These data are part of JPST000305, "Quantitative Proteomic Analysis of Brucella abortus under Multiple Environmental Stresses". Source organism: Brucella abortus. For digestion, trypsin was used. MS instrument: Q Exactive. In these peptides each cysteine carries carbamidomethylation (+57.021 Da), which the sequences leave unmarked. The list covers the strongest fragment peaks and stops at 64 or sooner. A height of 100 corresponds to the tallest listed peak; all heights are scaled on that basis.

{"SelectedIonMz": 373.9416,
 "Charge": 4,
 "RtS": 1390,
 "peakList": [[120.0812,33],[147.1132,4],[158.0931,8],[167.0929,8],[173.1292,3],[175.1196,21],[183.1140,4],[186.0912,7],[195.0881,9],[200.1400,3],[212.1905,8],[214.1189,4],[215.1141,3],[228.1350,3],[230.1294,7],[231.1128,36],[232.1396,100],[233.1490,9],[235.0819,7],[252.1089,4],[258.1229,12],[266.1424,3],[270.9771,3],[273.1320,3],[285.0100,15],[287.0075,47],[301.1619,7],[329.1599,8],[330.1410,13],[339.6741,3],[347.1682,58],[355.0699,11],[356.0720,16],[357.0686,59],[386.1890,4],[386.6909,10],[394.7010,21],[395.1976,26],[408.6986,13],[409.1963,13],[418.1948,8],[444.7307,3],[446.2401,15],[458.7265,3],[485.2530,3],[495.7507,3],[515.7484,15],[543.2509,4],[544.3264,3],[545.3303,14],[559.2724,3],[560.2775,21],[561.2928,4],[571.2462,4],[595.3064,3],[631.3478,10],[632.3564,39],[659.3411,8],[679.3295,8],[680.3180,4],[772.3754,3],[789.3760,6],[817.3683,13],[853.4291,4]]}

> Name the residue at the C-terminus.
Arginine, i.e. R.

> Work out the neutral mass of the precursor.
The m/z less the proton mass (1.00728), all multiplied by 4, is 1491.737 Da.

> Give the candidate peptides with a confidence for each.
QFINHGHVNVN[+0.9840]GR, probability 99%

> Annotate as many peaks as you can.
120.0812 imm(F); 158.0931 y1-NH3; 167.0929 internal HG-CO; 175.1196 y1; 195.0881 internal HG; 200.1400 internal IN-CO; 214.1189 internal VN; 215.1141 y2-NH3; 228.1350 internal IN; 232.1396 y2; 252.1089 internal NH; 258.1229 b2-H2O; 266.1424 y7³⁺; 329.1599 y3-H2O; 330.1410 y3-NH3; 347.1682 y3; 408.6986 b7-H2O²⁺; 409.1963 b7-NH3²⁺; 446.2401 y4; 458.7265 b8-NH3²⁺; 485.2530 b4-H2O; 495.7507 y9²⁺; 515.7484 b9-NH3²⁺; 543.2509 y5-NH3; 560.2775 y5; 659.3411 y6; 679.3295 b6-H2O; 680.3180 b6-NH3; 817.3683 b7-NH3; 853.4291 y8

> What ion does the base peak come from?
m/z 232.1396 is y2: the last 2 residues (GR), charge 1+.

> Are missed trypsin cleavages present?
No missed cleavages.

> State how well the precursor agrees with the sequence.
Since the calculated m/z is 373.9406, the error works out to +2.8 ppm.